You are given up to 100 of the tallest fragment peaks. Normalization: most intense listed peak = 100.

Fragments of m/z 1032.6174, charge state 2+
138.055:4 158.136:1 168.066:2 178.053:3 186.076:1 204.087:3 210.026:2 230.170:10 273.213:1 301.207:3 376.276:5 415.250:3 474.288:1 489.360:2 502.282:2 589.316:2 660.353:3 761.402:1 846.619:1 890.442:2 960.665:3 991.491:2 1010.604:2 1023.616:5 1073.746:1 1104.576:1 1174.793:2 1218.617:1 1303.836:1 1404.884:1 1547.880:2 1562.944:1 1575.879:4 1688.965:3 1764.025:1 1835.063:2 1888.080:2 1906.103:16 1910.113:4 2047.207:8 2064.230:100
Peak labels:
* 230.170 = tag ion
* 273.213 = a1
* 301.207 = b1
* 376.276 = y1
* 415.250 = b2
* 474.288 = a3
* 489.360 = y2
* 502.282 = b3
* 589.316 = b4
* 660.353 = b5
* 761.402 = b6
* 846.619 = y3
* 890.442 = b7
* 960.665 = y4
* 991.491 = b8
* 1023.616 = p-H2O++
* 1073.746 = y5
* 1104.576 = b9
* 1174.793 = y6
* 1218.617 = b10
* 1303.836 = y7
* 1404.884 = y8
* 1547.880 = a11
* 1562.944 = y10
* 1575.879 = b11
* 1688.965 = b12
* 1764.025 = y12
* 2064.230 = p
Candidates:
1. (+229.16)-ANSSATETINK(+229.16)LK(+229.16) [0.99]
Mass error: +0.4 ppm
Backbone bonds with an ion: 12 of 12
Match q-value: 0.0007
Stretches of unproven order: none

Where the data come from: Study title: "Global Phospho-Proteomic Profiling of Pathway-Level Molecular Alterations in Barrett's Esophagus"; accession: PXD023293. Species: Homo sapiens. Sample details: material: esophageal biopsy; multiplexed: Barrett's esophagus, paired adjacent normal and non-Barrett's control biopsies. The proteins underwent trypsin digestion. Mass spectrometer used: Q Exactive HF-X. Where isotope peaks gave a fragment's charge, it was converted to its singly charged m/z.